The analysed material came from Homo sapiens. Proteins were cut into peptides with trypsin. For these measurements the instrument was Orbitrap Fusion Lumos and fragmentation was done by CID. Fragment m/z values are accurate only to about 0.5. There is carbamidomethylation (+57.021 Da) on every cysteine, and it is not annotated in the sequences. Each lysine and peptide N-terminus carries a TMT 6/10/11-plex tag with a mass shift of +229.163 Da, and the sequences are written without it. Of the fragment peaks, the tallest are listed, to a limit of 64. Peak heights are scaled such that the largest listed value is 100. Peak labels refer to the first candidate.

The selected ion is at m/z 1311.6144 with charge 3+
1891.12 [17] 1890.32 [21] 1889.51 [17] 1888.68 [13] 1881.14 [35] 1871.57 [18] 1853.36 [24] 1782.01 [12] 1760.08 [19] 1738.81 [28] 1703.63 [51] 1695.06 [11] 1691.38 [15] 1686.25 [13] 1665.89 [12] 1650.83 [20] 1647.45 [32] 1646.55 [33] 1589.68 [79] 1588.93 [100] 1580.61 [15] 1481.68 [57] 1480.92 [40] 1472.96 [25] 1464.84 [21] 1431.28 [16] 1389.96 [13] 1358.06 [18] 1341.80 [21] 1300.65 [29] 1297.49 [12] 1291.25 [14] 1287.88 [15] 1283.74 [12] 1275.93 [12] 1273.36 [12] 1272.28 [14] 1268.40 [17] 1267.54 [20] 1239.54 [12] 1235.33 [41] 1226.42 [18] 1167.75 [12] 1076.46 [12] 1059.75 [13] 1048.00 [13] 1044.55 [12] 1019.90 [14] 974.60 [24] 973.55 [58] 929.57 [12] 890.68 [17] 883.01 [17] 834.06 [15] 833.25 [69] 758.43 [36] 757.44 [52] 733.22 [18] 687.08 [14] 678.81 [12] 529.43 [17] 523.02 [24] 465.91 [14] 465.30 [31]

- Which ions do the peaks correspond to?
  465.30 → y6^2+
523.02 → y7^2+
529.43 → b2
687.08 → y10^2+
757.44 → b4
833.25 → y12^2+
890.68 → y13^2+
929.57 → y6
973.55 → b6
974.60 → b6 M+1
1019.90 → y15^2+ or y23-H2O^3+
1044.55 → y7
1059.75 → y24^3+
1076.46 → y16^2+
1235.33 → y18^2+
1272.28 → b18-H2O^2+
1464.84 → b10
1480.92 → y22^2+
1588.93 → y24^2+
1646.55 → y25^2+
1650.83 → b11
1782.01 → b12

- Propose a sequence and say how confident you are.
  WILDTDTFNEWMNEEDYEVNDDKNPVSR [very strong, 99%]

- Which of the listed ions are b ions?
  b2, b4, b6, b10, b11 and b12.